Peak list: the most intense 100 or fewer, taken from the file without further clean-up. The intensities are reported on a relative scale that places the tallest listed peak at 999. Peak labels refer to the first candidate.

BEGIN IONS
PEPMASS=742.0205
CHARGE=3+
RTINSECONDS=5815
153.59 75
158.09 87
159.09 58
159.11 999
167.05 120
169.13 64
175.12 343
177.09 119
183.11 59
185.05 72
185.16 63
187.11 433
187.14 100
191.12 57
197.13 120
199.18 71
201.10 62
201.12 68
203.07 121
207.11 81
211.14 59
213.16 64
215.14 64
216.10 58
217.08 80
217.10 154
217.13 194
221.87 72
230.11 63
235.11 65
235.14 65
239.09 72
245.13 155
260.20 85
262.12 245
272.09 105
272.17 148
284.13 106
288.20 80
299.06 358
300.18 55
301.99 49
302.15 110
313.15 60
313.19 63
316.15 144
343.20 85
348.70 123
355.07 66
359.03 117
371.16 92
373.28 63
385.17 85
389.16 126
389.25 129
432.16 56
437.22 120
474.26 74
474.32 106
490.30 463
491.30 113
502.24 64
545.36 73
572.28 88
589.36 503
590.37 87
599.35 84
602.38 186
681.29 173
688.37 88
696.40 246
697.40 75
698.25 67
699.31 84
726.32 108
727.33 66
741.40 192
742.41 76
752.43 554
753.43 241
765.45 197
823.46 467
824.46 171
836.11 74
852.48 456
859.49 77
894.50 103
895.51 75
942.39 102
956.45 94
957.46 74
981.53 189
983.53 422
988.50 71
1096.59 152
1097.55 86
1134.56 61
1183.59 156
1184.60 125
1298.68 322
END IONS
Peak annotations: y1-NH3 at 158.09, y1 at 175.12, internal SAA at 230.11, b2 at 262.12, y2 at 288.20, internal PFG at 302.15, internal TDV at 316.15, y3 at 389.25, y4 at 490.30, y4 isotope at 491.30, y5 at 589.36, y5 isotope at 590.37, internal PFGYTD at 681.29, b6 at 726.32, y6 at 752.43, y6 isotope at 753.43, y7 at 823.46, y7 isotope at 824.46, y8 at 894.50, y8 isotope at 895.51, b8 at 942.39, y9 at 981.53, y11 at 1183.59, y11 isotope at 1184.60
Best match: FNPFGYTDVSDSAAYVTTLR [secure]
Monoisotopic mass: 2223.0484 Da
Share of listed intensity explained: 34%
Bond coverage: 13 of 19
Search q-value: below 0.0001
Protein's organism: Nitrospira moscoviensis
Neutral mass: 2223.040 Da
Residues the ladder does not order: F1-N2, P3-Y6, T7-D8, S10-D11
Another precursor seems to contribute: SVSDLMSYGATLLK [z=2] - b2 at 187.11, y2 at 260.20, y3 at 373.28, b4 at 389.16, y4 at 474.32, y5 at 545.36, y6 at 602.38, y7 at 765.45, y8 at 852.48, y9 at 983.53

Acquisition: The sample is from Nitrospira moscoviensis. Sample details: run type: fraction series; strain: M-1; genome: NZ_CP011801.1; material: cells; medium: NOB mineral salts medium with nitrite; setting: membrane bioreactor, steady state; extract: soluble protein fraction, high pH reversed-phase fractionated; fraction: high pH fraction 6. The proteins were cleaved with trypsin. Note that the instrument was Q Exactive.